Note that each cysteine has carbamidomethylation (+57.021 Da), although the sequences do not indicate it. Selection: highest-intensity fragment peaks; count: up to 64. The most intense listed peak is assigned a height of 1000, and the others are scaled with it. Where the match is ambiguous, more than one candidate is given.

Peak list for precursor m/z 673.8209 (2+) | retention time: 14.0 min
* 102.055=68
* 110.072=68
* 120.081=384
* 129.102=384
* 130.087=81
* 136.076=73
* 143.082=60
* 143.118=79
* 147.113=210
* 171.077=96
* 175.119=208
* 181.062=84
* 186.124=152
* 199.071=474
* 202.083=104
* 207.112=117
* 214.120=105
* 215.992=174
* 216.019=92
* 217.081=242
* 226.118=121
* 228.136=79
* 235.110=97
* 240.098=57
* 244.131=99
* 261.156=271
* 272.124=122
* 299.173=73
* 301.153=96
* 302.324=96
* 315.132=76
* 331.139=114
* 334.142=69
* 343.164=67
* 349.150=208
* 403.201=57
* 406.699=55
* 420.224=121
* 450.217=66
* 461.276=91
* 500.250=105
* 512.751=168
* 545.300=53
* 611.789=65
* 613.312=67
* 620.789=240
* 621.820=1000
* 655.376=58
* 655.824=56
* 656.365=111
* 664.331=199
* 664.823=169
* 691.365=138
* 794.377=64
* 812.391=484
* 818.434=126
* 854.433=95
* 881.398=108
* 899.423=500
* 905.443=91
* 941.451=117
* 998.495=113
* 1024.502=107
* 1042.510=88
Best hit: FSNVSPSQHTDK
Confidence: firm
Chemical formula: C57H87N17O21
Calculated mass: 1345.6262 Da
Backbone bonds with an ion: 6 of 11
Precursor neutral mass: 1345.627 Da
Fragment assignments:
imm. H 110.072
imm. F 120.081
y1-H2O 129.102
y1-NH3 130.087
y1 147.113
a2 207.112
b2 235.110
y2-H2O 244.131
internal SPS 272.124
internal SNV 301.153
b3-H2O 331.139
b3 349.150
y7++ 406.699
y8++ 450.217
y4 500.250
precursor-H2O++ 664.823
y7-H2O 794.377
y7 812.391
y8 899.423
y9 998.495

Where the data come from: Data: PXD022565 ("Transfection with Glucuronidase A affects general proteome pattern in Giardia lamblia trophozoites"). This one is from Giardia duodenalis assemblage B. The sample: strain: WBC6; material: trophozoites; genotype: wild type (untransfected); medium: modified TYI-S-33. Proteins were digested with trypsin. The mass spectrometer used was Q Exactive HF, with HCD as the fragmentation method.